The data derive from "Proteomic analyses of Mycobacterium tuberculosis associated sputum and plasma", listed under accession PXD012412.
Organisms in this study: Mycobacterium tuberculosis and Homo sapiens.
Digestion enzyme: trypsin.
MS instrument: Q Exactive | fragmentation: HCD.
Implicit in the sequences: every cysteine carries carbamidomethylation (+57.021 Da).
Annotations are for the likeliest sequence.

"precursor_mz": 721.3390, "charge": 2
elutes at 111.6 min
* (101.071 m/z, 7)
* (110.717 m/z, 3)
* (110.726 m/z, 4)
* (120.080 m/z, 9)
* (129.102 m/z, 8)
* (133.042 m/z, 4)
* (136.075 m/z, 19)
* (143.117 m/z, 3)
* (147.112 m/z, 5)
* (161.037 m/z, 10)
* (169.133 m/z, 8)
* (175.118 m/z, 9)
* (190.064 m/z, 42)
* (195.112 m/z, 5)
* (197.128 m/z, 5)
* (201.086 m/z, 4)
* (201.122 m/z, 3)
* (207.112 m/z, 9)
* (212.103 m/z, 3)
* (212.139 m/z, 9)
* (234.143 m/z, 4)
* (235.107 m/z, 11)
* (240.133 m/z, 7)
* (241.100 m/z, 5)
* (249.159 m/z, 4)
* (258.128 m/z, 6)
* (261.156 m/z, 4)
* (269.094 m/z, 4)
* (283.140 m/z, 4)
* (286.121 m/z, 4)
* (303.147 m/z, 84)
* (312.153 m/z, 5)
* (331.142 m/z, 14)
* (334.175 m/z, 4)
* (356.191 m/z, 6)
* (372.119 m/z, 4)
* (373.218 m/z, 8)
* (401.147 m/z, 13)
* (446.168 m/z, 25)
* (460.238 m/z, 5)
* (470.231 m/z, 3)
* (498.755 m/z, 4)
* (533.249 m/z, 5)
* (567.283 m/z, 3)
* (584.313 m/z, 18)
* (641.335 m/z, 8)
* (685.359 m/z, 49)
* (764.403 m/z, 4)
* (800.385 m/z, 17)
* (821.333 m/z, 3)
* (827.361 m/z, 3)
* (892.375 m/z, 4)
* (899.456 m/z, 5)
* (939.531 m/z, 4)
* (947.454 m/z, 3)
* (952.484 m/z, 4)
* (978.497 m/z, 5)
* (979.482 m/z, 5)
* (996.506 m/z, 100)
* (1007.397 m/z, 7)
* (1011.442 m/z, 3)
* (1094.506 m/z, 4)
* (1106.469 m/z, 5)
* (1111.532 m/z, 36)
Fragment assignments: none made
Best match: not identified